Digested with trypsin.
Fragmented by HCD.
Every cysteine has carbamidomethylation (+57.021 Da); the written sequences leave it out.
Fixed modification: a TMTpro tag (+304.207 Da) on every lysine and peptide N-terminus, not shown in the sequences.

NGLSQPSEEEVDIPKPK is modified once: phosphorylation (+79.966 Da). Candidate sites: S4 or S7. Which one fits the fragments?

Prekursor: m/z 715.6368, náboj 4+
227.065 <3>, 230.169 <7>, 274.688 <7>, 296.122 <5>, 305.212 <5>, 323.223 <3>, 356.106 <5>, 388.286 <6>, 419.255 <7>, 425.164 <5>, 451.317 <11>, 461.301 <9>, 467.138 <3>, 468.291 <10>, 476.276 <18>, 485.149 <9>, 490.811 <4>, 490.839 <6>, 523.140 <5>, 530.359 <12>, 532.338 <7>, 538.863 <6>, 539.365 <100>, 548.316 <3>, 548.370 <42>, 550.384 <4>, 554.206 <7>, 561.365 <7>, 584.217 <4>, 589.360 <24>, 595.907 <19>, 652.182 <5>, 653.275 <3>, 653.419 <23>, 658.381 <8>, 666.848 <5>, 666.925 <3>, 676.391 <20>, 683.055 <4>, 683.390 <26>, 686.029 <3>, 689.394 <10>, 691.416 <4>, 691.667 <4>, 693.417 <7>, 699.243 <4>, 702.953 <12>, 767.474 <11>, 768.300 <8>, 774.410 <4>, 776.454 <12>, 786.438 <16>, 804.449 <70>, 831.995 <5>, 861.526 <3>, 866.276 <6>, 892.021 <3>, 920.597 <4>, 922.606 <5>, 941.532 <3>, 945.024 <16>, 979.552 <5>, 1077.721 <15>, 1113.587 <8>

The modification sits at S7, so the peptide is NGLSQPS[+79.9663]EEEVDIPKPK. b4 at 676.391, y12(3+) at 686.029 and b5 at 804.449 can be matched with the modification on S7, but not with it on S4.

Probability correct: 99%
Annotated peaks: 451.317 [y1] | 548.370 [y2] | 274.688 [y2(2+)] | 490.839 [y3(2+)] | 1077.721 [y4] | 539.365 [y4(2+)] | 595.907 [y5(2+)] | 653.419 [y6(2+)] | 702.953 [y7(2+)] | 767.474 [y8(2+)] | 831.995 [y9(2+)] | 686.029 [y12(3+)] | 419.255 [b1] | 476.276 [b2] | 589.360 [b3] | 676.391 [b4] | 804.449 [b5] | 530.359 [y2-H2O] | 979.552 [y12-H3PO4(2+)] | 658.381 [b4-H2O] | 786.438 [b5-H2O] | 561.365 [a3] | 776.454 [a5] | 523.140 [int PS[+79.9663]EE] | 652.182 [int PS[+79.9663]EEE] | 305.212 [tag ion]